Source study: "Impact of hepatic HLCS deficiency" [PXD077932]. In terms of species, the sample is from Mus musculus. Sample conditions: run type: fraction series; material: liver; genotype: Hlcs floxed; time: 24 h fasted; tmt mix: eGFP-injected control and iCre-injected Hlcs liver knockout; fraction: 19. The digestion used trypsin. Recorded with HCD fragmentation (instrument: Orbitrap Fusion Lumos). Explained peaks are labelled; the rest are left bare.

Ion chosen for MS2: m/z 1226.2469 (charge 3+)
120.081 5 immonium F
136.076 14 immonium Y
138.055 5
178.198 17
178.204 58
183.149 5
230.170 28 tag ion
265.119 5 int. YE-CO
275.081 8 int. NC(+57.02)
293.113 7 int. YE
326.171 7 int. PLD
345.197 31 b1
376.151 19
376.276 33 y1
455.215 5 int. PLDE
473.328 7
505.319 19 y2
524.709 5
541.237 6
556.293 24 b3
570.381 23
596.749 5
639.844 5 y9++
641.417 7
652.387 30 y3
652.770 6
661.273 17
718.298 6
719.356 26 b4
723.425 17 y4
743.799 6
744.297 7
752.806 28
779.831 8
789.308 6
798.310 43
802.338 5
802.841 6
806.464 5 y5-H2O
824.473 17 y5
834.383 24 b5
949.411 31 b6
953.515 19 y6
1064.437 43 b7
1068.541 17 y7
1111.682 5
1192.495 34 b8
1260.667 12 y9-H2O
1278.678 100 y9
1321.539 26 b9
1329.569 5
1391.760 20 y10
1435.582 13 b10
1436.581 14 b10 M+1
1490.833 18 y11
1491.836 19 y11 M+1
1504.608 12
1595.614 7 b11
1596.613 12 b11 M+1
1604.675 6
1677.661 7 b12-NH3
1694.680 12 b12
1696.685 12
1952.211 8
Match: (+229.16)-DPNYDDDQENC(+57.02)VYETVVLPLDETAFEK(+229.16)
Estimated probability: 0.99
Close rivals: none close
Modified residues: a TMT 6/10/11-plex tag on the N-terminus, carbamidomethylation on C11 and a TMT 6/10/11-plex tag on K27 | Molecular formula: C155[13C]8H244N34[15N]2O58S | Calculated monoisotopic mass: 3675.7180 Da | Precursor mass error: +0.2 ppm | Matched intensity: 68% | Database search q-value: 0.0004 | Source protein: Programmed cell death protein 4 (Pdcd4, Q61823) | Protein positions: 140-166 | Protein's organism: Mus musculus | Measured neutral mass: 3675.719 Da | Residues whose order the peaks leave open: P2-N3, Y13-V16, P19-L20